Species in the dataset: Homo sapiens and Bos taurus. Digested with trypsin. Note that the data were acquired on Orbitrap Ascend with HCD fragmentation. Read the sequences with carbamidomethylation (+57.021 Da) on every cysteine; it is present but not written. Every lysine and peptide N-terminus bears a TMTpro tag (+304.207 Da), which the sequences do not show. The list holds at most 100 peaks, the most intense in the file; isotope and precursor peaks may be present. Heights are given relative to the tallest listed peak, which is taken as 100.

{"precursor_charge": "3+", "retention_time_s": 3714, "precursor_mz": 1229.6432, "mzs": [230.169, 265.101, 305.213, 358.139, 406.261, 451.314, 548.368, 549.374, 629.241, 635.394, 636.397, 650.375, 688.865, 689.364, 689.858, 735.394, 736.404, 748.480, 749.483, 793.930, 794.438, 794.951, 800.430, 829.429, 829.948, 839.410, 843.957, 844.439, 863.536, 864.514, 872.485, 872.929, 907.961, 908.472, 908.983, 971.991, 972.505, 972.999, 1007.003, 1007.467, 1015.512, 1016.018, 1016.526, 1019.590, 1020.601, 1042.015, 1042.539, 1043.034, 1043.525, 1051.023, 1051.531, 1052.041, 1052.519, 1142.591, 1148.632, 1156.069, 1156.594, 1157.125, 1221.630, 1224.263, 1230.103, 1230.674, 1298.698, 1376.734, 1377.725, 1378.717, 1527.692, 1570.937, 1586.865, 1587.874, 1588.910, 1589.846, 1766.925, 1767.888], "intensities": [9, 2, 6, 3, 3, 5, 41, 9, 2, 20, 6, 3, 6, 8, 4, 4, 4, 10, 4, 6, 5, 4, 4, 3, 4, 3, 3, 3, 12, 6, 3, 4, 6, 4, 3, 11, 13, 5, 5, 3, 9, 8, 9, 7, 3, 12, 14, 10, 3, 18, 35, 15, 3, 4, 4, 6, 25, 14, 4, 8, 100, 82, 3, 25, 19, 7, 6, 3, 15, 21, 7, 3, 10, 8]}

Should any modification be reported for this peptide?
No, nothing to report.

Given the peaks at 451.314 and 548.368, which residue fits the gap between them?
Gap 97.054: proline (P), residue mass 97.053.

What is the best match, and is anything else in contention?
TAEEMKATESGAQSAPLPMEGVDISPK
How sure: 0.99

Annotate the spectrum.
whole tag = 305.213, PME internal = 358.139, b1 = 406.261, y1 = 451.314, y2 = 548.368, y2+i = 549.374, y3 = 635.394, y3+i = 636.397, y10^2 = 688.865, y10^2+i = 689.364, y11-H2O^2 = 736.404, y4 = 748.480, y4+i = 749.483, y12^2 = 793.930, y12^2+i = 794.438, b9^2 = 800.430, b10^2 = 843.957, b12^2 = 907.961, b13^2 = 971.991, y16^2 = 972.505, y16^2+i = 972.999, b14-NH3^2 = 1007.003, b14^2 = 1015.512, b14^2+i = 1016.018, b14^2+2i = 1016.526, y7 = 1019.590, y7+i = 1020.601, b15-H2O^2 = 1042.015, b15^2 = 1051.023, b15^2+i = 1051.531, b15^2+2i = 1052.041, y8 = 1148.632, b6 = 1298.698, y10 = 1376.734, y12 = 1586.865, y12+i = 1587.874

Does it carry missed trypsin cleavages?
Cleavage did not occur after K6; the total is 1.

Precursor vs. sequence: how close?
A theoretical m/z of 1229.6528 puts the error at -7.8 ppm.

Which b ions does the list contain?
b1, b6, b9, b10, b12, b13, b14 and b15.